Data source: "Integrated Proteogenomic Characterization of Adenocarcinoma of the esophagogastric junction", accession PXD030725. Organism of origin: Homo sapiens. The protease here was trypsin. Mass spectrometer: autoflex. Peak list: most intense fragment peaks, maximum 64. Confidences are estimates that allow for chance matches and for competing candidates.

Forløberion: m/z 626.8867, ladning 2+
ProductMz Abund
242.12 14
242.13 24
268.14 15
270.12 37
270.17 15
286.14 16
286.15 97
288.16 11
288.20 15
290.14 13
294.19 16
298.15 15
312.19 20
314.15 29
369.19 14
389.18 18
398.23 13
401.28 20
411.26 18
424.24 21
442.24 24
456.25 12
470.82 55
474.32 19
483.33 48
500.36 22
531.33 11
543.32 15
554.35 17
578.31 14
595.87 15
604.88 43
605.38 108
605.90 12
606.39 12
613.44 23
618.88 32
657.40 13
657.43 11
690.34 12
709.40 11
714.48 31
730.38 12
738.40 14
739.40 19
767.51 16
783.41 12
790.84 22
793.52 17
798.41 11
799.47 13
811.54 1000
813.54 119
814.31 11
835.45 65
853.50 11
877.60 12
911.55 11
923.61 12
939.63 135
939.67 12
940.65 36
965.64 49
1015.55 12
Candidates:
* (+26)-TWKPTLVILR | favoured
Ions assigned:
m/z 286.15: a2
m/z 288.20: y2
m/z 312.19: int(PTL)
m/z 314.15: b2
m/z 401.28: y3
m/z 411.26: int(PTLV)
m/z 424.24: b3-H2O
m/z 442.24: b3
m/z 483.33: y4-NH3
m/z 500.36: y4
m/z 531.33: b9-NH3++
m/z 554.35: y9-H2O++
m/z 613.44: y5
m/z 714.48: y6
m/z 793.52: y7-H2O
m/z 811.54: y7
m/z 939.63: y8